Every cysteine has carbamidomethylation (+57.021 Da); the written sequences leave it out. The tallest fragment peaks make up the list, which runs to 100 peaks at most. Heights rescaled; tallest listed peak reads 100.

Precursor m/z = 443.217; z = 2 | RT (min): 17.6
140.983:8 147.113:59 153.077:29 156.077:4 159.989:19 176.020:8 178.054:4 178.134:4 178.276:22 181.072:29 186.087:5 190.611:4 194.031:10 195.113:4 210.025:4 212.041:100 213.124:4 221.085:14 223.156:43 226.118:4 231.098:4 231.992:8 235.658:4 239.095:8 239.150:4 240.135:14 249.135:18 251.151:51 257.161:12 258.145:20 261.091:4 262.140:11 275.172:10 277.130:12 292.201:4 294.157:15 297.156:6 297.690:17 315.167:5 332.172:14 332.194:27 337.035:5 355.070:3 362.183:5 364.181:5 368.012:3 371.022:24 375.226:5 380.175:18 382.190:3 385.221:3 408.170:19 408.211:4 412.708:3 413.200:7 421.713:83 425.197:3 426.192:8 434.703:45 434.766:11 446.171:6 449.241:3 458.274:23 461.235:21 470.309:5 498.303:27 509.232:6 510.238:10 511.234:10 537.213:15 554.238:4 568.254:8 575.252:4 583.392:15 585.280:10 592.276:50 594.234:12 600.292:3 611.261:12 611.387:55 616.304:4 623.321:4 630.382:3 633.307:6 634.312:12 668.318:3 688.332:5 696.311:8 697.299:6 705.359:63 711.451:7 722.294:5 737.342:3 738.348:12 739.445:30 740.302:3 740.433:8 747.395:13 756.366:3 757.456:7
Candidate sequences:
  (+43.01)-HLMEGQK - very likely, 90%
Modified residues: carbamylation on the N-terminus
Intensity explained: 30%
Bond coverage: 6 of 6
Protein match: Transcriptional regulator Kaiso (ZBTB33, Q86T24)
Neutral mass: 884.419 Da
Labelled peaks:
| m/z | ion |
|---|---|
| 147.113 | y(1) |
| 275.172 | y(2) |
| 332.194 | y(3) |
| 461.235 | y(4) |
| 592.276 | y(5) |
| 705.359 | y(6) |
| 181.072 | b(1) |
| 294.157 | b(2) |
| 425.197 | b(3) |
| 554.238 | b(4) |
| 611.261 | b(5) |
| 257.161 | y(2)-H2O |
| 258.145 | y(2)-NH3 |
| 315.167 | y(3)-NH3 |
| 575.252 | y(5)-NH3 |
| 688.332 | y(6)-NH3 |
| 722.294 | b(6)-NH3 |
| 153.077 | a(1) |
| 434.703 | p-NH3²⁺ |
| 446.171 | int. MEGQ |

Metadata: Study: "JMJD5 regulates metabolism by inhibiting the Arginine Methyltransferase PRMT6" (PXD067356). Species listed for the study: Homo sapiens and Mus musculus. The sample: genotype: JMJD5 wild type. Protease: trypsin. The peptide ions were fragmented by HCD; the mass spectrometer was Orbitrap Fusion Lumos.